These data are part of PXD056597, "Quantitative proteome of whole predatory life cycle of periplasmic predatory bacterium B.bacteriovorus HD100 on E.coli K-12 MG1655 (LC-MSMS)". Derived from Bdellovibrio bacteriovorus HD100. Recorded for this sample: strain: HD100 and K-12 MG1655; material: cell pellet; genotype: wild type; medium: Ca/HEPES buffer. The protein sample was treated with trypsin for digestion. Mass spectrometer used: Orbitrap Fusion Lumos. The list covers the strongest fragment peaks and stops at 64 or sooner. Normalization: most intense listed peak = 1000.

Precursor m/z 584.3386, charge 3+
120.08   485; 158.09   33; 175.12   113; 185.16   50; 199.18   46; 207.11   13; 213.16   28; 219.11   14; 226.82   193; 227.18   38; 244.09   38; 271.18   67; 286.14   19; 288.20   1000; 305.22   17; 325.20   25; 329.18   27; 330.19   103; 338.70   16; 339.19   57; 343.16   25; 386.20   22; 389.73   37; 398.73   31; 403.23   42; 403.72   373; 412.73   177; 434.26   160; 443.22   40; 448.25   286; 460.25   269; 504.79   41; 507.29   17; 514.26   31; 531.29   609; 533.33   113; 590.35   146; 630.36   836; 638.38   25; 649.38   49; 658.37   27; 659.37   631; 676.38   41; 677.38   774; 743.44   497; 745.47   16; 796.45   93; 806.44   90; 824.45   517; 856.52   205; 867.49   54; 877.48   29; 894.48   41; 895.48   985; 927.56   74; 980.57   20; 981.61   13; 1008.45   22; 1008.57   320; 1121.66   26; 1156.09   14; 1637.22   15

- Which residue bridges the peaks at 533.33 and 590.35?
  Between the peaks lies a gap of 57.02, matching glycine (G), for which the residue mass is 57.02.

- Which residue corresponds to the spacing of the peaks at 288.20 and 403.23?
  A residue mass of 115.03, that of aspartate (D), matches the observed gap of 115.03.

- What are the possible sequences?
    [TMTpro]-EVGSFALLVAGDLR 99%

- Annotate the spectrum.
  288.20  y2
895.48  b6
630.36  y6
677.38  b4
531.29  y5
824.45  b5
743.44  y7
120.08  imm F
1008.57  b7
460.25  y4
856.52  y8
434.26  b1
590.35  b3
175.12  y1
533.33  b2
796.45  a5
806.44  b5-H2O
927.56  y9
271.18  y2-NH3
867.49  a6
185.16  internal LV-CO
649.38  a4
199.18  internal LL-CO
403.23  y3
443.22  y4-NH3
227.18  internal LL
244.09  internal AGD
158.09  y1-NH3
514.26  y5-NH3
877.48  b6-H2O
213.16  internal LV
1121.66  b8
343.16  internal VAGD
386.20  y3-NH3
980.57  a7
286.14  internal GDL
305.22  whole tag
219.11  internal FA

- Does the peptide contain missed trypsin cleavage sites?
  No.

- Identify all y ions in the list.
  y1, y2, y3, y4, y5, y6, y7, y8 and y9.

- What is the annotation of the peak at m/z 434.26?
  The ion b1 accounts for m/z 434.26: the first residue (E), charge 1+.

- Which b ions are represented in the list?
  b1, b2, b3, b4, b5, b6, b7 and b8.